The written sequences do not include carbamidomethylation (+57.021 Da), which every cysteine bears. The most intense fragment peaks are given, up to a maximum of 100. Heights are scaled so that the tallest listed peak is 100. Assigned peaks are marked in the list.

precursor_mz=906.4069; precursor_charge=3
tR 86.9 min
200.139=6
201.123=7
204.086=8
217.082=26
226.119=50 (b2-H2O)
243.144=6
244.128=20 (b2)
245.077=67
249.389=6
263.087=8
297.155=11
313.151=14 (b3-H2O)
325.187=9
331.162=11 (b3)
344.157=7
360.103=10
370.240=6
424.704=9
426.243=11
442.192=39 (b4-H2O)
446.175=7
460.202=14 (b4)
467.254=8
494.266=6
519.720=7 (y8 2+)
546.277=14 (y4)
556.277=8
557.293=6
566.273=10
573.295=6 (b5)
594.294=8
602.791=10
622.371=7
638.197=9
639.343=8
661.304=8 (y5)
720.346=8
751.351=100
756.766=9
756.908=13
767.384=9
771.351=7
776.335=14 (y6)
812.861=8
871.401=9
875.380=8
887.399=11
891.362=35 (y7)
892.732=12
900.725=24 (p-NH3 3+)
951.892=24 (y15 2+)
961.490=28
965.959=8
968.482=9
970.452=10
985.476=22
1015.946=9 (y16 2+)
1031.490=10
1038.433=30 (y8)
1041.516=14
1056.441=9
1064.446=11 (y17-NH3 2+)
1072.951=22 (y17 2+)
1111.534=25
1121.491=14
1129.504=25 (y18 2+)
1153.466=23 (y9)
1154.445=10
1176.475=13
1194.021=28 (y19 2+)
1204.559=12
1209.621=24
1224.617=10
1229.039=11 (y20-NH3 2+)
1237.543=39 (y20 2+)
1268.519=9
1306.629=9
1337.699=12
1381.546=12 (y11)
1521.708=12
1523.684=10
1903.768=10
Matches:
1. [+43.0058]-SLSEINKPNFYNNDFDDDFSHR - 0.90
Modified residues: carbamylation on the N-terminus
Cleavages seen: 13 of 21
Source protein: Deoxynucleotidyltransferase terminal-interacting protein 2 (DNTTIP2, Q5QJE6)
Protein's organism: Homo sapiens
Measured neutral mass: 2716.199 Da

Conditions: Source species: Homo sapiens. Sample details: strain: U2OS; treatment: untreated; time: 0 h; extract: His10-SUMO-2 conjugate purification (denaturing). Protease: trypsin. Peptides were fragmented with HCD.